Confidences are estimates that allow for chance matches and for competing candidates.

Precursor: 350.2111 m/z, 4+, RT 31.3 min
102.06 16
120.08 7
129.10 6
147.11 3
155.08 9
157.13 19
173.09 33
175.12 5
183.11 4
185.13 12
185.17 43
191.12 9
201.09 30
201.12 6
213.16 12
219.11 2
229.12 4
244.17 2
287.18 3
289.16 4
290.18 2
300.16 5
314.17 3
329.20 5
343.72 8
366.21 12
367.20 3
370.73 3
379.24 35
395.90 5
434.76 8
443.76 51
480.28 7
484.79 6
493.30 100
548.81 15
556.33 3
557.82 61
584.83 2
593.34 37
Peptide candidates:
1) VLAEVEALKRGGR (confidence 99%)
Chemical formula: C60H108N20O18
Mass error: +0.2 ppm
Intensity explained: 89%
Bond coverage: 9 of 12
Source protein: Prolyl hydroxylase EGLN2 (EGLN2, Q96KS0)
Location: 206-218
Precursor neutral mass: 1396.815 Da
Stretches of unproven order: V1-L2, K9-R10
Peak annotations: y1 = 175.12, y3 = 289.16, y5^2 = 287.18, y6^2 = 343.72, y7^2 = 379.24, y8^2 = 443.76, y9^2 = 493.30, y9^3 = 329.20, y10^2 = 557.82, y11^2 = 593.34, y11^3 = 395.90, b2 = 213.16, y5-NH3 = 556.33, y7-NH3^2 = 370.73, y8-H2O^2 = 434.76, y9-NH3^2 = 484.79, y10-H2O^2 = 548.81, y11-NH3^2 = 584.83, a2 = 185.17, int(LA-CO) = 157.13, int(AE-CO) = 173.09, int(LA) = 185.13, int(AE) = 201.09, int(EV-CO) = 201.12, int(EV) = 229.12, int(AEV) = 300.16, int(LAE) = 314.17, immonium E = 102.06

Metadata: The sample analysed here came from Homo sapiens. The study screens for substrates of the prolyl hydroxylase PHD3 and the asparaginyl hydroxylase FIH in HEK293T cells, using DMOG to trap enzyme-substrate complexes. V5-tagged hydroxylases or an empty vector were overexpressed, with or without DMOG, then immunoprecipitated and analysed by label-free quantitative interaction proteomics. Sample conditions: strain: HEK293T; medium: DMEM with 10% fetal calf serum and 2 mM glutamine; method: Q Exactive, HCD, label-free. The proteins had been digested by trypsin. Ion dissociation was performed by HCD.